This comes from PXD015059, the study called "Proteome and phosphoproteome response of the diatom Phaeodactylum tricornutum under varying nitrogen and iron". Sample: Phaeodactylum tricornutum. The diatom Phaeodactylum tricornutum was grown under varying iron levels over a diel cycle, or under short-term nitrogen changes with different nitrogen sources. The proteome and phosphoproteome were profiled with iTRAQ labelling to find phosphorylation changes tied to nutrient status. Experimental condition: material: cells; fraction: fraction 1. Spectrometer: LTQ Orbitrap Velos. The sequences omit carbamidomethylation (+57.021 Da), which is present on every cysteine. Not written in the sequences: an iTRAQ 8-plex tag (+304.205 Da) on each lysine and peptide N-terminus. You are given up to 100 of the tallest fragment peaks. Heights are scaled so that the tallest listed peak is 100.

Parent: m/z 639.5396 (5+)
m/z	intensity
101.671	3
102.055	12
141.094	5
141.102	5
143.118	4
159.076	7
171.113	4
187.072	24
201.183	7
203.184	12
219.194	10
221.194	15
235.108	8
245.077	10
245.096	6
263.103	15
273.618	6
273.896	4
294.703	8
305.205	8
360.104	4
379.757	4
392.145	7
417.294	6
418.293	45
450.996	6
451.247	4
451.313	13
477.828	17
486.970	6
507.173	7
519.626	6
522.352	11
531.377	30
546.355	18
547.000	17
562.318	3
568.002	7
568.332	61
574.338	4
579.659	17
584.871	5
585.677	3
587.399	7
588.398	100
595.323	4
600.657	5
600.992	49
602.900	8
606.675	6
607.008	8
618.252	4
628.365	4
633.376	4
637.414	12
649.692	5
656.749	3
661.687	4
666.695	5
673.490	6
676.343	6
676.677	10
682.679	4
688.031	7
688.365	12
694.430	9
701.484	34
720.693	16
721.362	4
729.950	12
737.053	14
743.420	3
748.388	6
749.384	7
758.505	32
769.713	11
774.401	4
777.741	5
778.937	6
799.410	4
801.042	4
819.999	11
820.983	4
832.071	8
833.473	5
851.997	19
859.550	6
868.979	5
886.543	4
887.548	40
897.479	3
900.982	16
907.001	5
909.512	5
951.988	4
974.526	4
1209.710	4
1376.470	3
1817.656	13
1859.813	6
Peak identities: 451.313 y1+, 522.352 y2+, 477.828 y3++, 546.355 y4++, 602.900 y5++, 743.420 y7++, 778.937 y8++, 519.626 y8+++, 900.982 y10++, 600.992 y10+++, 720.693 y13+++, 769.713 y14+++, 418.293 b1+, 531.377 b2+, 588.398 b3+, 701.484 b4+, 758.505 b5+, 887.548 b6+, 637.414 y6-H3PO4++, 694.430 y7-H3PO4++, 729.950 y8-H3PO4++, 851.997 y10-H3PO4++, 868.979 y10-CH4SO++, 909.512 y11-H3PO4++, 673.490 a4+, 859.550 a6+, 143.118 LG-CO internal, 159.076 GE-CO internal, 171.113 LG internal, 187.072 GE internal, 235.108 FD-CO internal, 245.077 DE internal, 245.096 PM(+15.99) internal, 263.103 FD internal, 360.104 DED internal, 392.145 EFD internal, 507.173 FDED internal, 102.055 immonium E
Sequences that fit:
- LLGLGEFDEDPM(+15.99)ANS(+79.97)LHKAK, fairly confident
- LLGLGEFDEDP(+15.99)MANS(+79.97)LHKAK, doubtful
The peaks do not settle the modification site.
Calculated monoisotopic mass: 3192.6658 Da
Mass error: -1.3 ppm
Explained intensity: 59%
Cleavages seen: 15 of 19